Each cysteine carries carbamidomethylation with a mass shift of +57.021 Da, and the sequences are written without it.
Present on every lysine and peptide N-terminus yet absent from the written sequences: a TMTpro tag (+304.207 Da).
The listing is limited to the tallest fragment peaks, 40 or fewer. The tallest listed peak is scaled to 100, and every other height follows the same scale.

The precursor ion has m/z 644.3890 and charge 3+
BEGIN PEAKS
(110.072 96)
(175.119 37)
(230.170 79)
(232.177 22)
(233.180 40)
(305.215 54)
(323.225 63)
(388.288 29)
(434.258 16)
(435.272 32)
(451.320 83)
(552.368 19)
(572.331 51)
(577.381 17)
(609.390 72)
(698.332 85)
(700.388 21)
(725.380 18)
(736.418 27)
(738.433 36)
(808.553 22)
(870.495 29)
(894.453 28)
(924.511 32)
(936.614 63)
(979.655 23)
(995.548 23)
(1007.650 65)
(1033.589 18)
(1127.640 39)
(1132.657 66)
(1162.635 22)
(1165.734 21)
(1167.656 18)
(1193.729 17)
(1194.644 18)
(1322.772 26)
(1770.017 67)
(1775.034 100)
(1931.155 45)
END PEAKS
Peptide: KAQAWEGTK
Posterior probability: 99%
PTMs: only the fixed ones | Calculated monoisotopic mass: 1930.1458 Da | Matched intensity: 38% | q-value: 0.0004 | Protein match: Peptidyl-prolyl cis-trans isomerase D (PPID, A0A9F2R5I7) | Species: Python bivittatus | Observed mass: 1930.145 Da | Stretches of unproven order: none
Peak assignments: y1 +K at 451.320; y2 +T at 552.368; y3 +G at 609.390; y4 +E at 738.433; y5 +W at 924.511; y6 +A at 995.548; y8 +AQ at 1194.644; b2 +KA at 808.553; b3 +Q at 936.614; b4 +A at 1007.650; b5 +W at 1193.729; b6 +E at 1322.772; a4 at 979.655; a5 at 1165.734; precursor at 1931.155; intact tag at 305.215

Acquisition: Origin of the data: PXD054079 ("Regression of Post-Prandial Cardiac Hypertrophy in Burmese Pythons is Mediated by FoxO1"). Source species: Python bivittatus. The sample: material: heart ventricle tissue; mixed: pooled feeding timepoints (TMT multiplex). Enzyme used for proteolysis: trypsin. Tandem mass spectra were obtained on Q Exactive HF-X. Fragment m/z values are singly charged equivalents where a charge could be assigned, and as recorded otherwise.